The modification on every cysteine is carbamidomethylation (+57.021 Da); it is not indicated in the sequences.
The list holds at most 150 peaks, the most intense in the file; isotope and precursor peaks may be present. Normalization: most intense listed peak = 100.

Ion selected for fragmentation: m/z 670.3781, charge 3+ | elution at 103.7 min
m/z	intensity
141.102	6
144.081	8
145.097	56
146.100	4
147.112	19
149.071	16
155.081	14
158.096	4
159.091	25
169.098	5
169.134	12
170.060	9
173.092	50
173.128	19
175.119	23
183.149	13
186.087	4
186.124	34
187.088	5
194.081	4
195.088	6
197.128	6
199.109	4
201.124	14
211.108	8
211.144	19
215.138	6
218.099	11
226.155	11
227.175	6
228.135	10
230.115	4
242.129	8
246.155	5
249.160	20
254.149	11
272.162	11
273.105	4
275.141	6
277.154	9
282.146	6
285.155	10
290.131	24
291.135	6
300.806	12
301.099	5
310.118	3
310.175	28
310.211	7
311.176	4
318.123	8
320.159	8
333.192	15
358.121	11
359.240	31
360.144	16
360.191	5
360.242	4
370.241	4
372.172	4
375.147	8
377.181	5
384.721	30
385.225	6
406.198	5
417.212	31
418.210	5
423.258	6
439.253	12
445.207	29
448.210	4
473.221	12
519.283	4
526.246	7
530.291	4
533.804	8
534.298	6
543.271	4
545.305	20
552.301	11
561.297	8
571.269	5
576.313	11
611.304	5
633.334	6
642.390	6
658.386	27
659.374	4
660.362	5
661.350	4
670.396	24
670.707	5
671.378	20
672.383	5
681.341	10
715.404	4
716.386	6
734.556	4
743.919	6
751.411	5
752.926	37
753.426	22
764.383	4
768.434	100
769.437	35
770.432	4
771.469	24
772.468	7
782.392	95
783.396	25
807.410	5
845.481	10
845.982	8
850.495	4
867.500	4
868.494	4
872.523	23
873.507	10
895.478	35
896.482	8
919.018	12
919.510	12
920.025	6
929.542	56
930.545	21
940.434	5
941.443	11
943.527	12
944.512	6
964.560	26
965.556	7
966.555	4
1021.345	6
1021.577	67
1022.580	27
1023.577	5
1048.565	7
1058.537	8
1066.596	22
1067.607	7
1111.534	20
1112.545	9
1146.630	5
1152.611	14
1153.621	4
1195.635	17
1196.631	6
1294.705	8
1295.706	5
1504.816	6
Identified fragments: 175.119 (y1), 246.155 (y2), 359.240 (y3), 545.305 (y5), 658.386 (y6), 771.469 (y7), 872.523 (y8), 929.542 (y9), 1066.596 (y10), 533.804 (y10^2), 1195.635 (y11), 1294.705 (y12), 752.926 (y14^2), 845.481 (y16^2), 919.018 (y17^2), 173.092 (b2), 320.159 (b3), 377.181 (b4), 715.404 (b7), 943.527 (b9), 768.434 (b15^2), 743.919 (y14-18^2), 155.081 (b2-18), 145.097 (a2), 254.149 (internal GTI-18), 272.162 (internal GTI), 310.211 (internal PLV), 333.192 (internal FGK), 439.253 (internal PLVE), 576.313 (internal PLVEH), 633.334 (internal PLVEHG), 146.100 (a2 isotope), 360.242 (y3 isotope), 753.426 (y14^2 isotope), 772.468 (y7 isotope), 845.982 (y16^2 isotope), 930.545 (y9 isotope), 1067.607 (y10 isotope), 1196.631 (y11 isotope), 1295.706 (y12 isotope)
ID: TAFGKPLVEHGTILADIAR
How sure: high, 99%
Modified residues: none
Intensity explained: 37%
Measured neutral mass: 2008.112 Da
Residues the ladder does not order: T1-A2, P6-L7
Probable second peptide in the scan: WMGPVPPTLNAR, 2+, precursor 669.85. Ions: 375.147 (b3), 571.269 (b5), 671.378 (y6), 867.500 (y8), 964.560 (y9), 1021.577 (y10), 1152.611 (y11)

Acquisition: The sample was obtained from Rattus norvegicus. Conditions of this sample: strain: Sprague-Dawley; material: liver; treatment: none (standard diet alone); dose: 0 mg/kg body weight; medium: standard diet; time: 12 weeks. enzyme=trypsin. Mass spectrometer Q Exactive, fragmentation HCD.